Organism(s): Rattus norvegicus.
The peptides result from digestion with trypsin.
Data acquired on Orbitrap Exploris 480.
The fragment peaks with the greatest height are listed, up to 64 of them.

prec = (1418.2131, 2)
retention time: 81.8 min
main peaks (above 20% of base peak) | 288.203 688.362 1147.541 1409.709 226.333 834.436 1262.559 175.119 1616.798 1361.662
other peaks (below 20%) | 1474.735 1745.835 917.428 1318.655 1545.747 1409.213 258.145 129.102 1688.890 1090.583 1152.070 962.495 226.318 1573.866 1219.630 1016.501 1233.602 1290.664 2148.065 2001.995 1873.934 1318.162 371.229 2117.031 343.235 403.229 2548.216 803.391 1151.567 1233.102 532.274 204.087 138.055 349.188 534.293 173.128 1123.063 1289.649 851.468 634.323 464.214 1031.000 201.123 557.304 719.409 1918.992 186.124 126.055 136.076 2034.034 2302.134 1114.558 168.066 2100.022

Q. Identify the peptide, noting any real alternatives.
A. SLGLYGKDQKEAALVDMVNDGVEDLR
Confidence in the match: 99%

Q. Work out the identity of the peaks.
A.
y1 175.119
y2 288.203
y3 403.229
y4 532.274
y6 688.362
y7 803.391
y8 917.428
y9 1016.501
y10 1147.541
y11 1262.559
y13 1474.735
y14 1545.747
y15 1616.798
y16 1745.835
y17 1873.934
y18 2001.995
y19 2117.031
y20++ 1123.063
y21 2302.134
y21++ 1151.567
y22++ 1233.102
y23++ 1289.649
y24++ 1318.162
b2 201.123
b3 258.145
b4 371.229
b5 534.293
b7 719.409
b8 834.436
b9 962.495
b10 1090.583
b11 1219.630
b12 1290.664
b15 1573.866
b16 1688.890
b18 1918.992
b20 2148.065
b24 2548.216
y20-NH3++ 1114.558
a2 173.128
a4 343.235
parent-H2O++ 1409.213
parent-NH3++ 1409.709
int. GK 186.124
int. YGK 349.188
int. YGKD 464.214
imm. Y 136.076
y21++ iso1 1152.070
y22++ iso1 1233.602
y24++ iso1 1318.655

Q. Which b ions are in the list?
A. b2, b3, b4, b5, b7, b8, b9, b10, b11, b12, b15, b16, b18, b20 and b24.